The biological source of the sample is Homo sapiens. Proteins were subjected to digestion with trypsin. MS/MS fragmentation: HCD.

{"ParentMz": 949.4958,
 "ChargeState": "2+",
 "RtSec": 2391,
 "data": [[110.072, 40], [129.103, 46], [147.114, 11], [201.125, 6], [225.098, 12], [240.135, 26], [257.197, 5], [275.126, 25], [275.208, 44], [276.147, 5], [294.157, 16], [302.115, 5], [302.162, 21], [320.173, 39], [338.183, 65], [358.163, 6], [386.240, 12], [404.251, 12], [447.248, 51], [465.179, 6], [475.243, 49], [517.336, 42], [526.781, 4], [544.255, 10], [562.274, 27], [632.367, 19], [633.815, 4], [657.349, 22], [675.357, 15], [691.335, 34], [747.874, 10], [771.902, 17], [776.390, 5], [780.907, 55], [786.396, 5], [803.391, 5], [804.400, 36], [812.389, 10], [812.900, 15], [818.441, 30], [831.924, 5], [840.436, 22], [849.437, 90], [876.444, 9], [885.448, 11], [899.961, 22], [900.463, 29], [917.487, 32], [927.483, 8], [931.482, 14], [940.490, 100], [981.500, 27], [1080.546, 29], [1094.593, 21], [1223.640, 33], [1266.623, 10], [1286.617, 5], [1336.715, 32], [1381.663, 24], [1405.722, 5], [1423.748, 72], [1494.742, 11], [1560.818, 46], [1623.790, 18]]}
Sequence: VTHHSIELYWDLEKK, probability 0.99
Mods: none; Elemental formula: C88H132N22O25; Precursor mass error: +1.9 ppm; Matched intensity: 91%; Bonds covered: 14 of 14; Protein's organism: Homo sapiens; Precursor neutral mass: 1896.977 Da
Peak identities:
ion	m/z
y1	147.114
y2	275.208
y3	404.251
y4	517.336
y5	632.367
y6	818.441
y7	981.500
y8	1094.593
y9	1223.640
y10	1336.715
y11	1423.748
y12	1560.818
y12^2	780.907
y13^2	849.437
y14^2	899.961
b2	201.125
b3	338.183
b4	475.243
b5	562.274
b6	675.357
b7	804.400
b8	917.487
b9	1080.546
b10	1266.623
b10^2	633.815
b11	1381.663
b11^2	691.335
b12	1494.742
b12^2	747.874
b13	1623.790
b13^2	812.389
b14^2	876.444
y1-18	129.103
y2-18	257.197
y3-18	386.240
y11-18	1405.722
y12-18^2	771.902
y13-18^2	840.436
b3-18	320.173
b6-18	657.349
b7-18	786.396
b13-18^2	803.391
a4	447.248
precursor-18^2	940.490
int HS	225.098
int HH	275.126
int WD	302.115
int DLE	358.163
int YWD	465.179
Imm-H	110.072
y14^2 M+1	900.463